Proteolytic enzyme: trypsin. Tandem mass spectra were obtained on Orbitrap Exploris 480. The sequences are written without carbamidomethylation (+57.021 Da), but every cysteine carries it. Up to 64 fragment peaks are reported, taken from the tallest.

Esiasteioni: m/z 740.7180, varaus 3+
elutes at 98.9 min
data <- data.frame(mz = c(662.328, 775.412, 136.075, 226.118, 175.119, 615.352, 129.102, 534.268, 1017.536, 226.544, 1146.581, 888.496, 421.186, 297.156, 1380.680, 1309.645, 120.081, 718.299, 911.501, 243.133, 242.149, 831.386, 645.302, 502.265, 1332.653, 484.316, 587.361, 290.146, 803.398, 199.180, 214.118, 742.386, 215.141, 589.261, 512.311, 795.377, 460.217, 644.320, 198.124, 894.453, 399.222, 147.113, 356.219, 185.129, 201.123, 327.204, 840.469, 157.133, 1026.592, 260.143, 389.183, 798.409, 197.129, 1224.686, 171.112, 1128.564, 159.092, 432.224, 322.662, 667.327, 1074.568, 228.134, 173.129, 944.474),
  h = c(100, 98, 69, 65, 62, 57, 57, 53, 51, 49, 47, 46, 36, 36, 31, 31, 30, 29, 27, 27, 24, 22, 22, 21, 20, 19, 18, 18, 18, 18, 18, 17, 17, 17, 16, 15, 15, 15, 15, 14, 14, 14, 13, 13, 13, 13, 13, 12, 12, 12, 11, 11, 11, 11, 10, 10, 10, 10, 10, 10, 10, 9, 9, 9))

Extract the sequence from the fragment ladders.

Precursor m/z = 740.7180, charge = 3+, neutral mass = 2219.132 Da.

y series from the C-terminal end, starting value H2O + H+ (19.018):
y1 175.119: +156.101 = R
y2 290.146: +115.027 = D
y3 421.186: +131.040 = M
y4 534.268: +113.082 = L/I
y5 662.328: +128.060 = Q
y6 775.412: +113.084 = L/I
y7 888.496: +113.084 = L/I
y8 1017.536: +129.040 = E
y9 1146.581: +129.045 = E
y10 1309.645: +163.064 = Y
y11 1380.680: +71.035 = A
End of the y ladder to MH+: 839.46 = a gap of unknown composition

The b ions, taken from the N-terminus, build up from a proton (1.007):
b2 260.143: +259.136 = tentatively K + M, order unknown
b3 389.183: +129.040 = E
b4 502.265: +113.082 = L/I
b5 615.352: +113.087 = L/I
b7 840.469: +225.117 = tentatively P + Q, order unknown
b8 911.501: +71.032 = A
b9 1074.568: +163.067 = Y
b11 1332.653: +258.085 = perhaps E + E

Result: [259.136]ELL[225.117]AYEELLQLMDR, incomplete where a mass is shown. L is written for L/I.

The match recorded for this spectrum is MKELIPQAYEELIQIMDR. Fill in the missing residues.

The gap of 259.136 is MK, calculated 259.135.
The gap of 225.117 is PQ, calculated 225.111.
Total: 2219.133 Da calculated, 2219.132 Da from the precursor.

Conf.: 99%
Identified fragments:
* 136.075 = imm. Y
* 175.119 = y1
* 198.124 = int PQ-CO
* 215.141 = int EL-CO
* 226.118 = int PQ
* 242.149 = int IQ
* 243.133 = int EL
* 260.143 = b2
* 290.146 = y2
* 297.156 = int PQA
* 322.662 = y5-H2O^2
* 356.219 = int ELI
* 389.183 = b3
* 421.186 = y3
* 460.217 = int PQAY
* 484.316 = int KELI
* 502.265 = b4
* 534.268 = y4
* 587.361 = a5
* 589.261 = int PQAYE
* 615.352 = b5
* 644.320 = y5-H2O
* 645.302 = y5-NH3
* 662.328 = y5
* 718.299 = int PQAYEE
* 775.412 = y6
* 803.398 = y13^2
* 840.469 = b7
* 888.496 = y7
* 911.501 = b8
* 1017.536 = y8
* 1074.568 = b9
* 1128.564 = y9-H2O
* 1146.581 = y9
* 1309.645 = y10
* 1332.653 = b11
* 1380.680 = y11